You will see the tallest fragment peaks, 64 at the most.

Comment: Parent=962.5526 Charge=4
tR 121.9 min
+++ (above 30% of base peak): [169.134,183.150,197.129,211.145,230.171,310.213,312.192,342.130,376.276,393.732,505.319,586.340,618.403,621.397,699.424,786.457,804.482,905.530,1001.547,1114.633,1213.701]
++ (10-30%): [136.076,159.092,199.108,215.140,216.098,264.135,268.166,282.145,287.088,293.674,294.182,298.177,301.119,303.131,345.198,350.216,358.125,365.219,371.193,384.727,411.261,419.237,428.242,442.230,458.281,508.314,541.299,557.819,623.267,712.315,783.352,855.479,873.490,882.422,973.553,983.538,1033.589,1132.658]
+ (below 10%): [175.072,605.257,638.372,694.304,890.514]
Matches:
1) (tmt)-DLQISSQLVPITPVIPEDPTTAAVVQTWLEK(tmt) - probable, 90%
PTMs: a TMT 6/10/11-plex tag on the N-terminus and a TMT 6/10/11-plex tag on K31
Formula: C170[13C]8H290N38[15N]2O53
Explained intensity: 82%
Bonds covered: 16 of 30
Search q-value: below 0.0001
Order not fixed by the main ion series: P10-V24
Fragment assignments: {"b3+": 586.340, "y1+": 376.276, "internal VP": 197.129, "internal PIT": 312.192, "y2+": 505.319, "b7+": 1001.547, "b4+": 699.424, "y3+": 618.403, "b8+": 1114.633, "internal PI": 211.145, "internal PI-CO": 183.150, "cleaved tag": 230.171, "internal PED": 342.130, "b9+": 1213.701, "y4+": 804.482, "internal PITPVI": 621.397, "internal VP-CO": 169.134, "y5+": 905.530, "b5+": 786.457, "internal LVP": 310.213, "internal TPV": 298.177, "internal PITPV": 508.314, "y7+": 1132.658, "y6+": 1033.589, "internal SQ": 216.098, "b2+": 458.281, "b7-H2O+": 983.538, "internal TP": 199.108, "b6+": 873.490, "internal PIT-H2O": 294.182, "immonium W": 159.092, "b1+": 345.198, "internal PTTAA": 442.230, "b6-H2O+": 855.479, "internal IT": 215.140, "internal VPIT": 411.261, "internal SSQ": 303.131, "internal PTTAAV": 541.299, "a7+": 973.553, "internal PTTA": 371.193, "internal SS": 175.072}

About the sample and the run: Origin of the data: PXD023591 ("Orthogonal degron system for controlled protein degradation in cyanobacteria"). Derived from Synechococcus elongatus PCC 7942 = FACHB-805. Recorded for this sample: strain: PCC 7942; method: TMT labelling, nanoLC-MS/MS Q Exactive HF-X, HCD DDA; mixed conditions: uninduced, 2 h induced, 4 h induced degron system (3 replicates each). Enzyme: trypsin.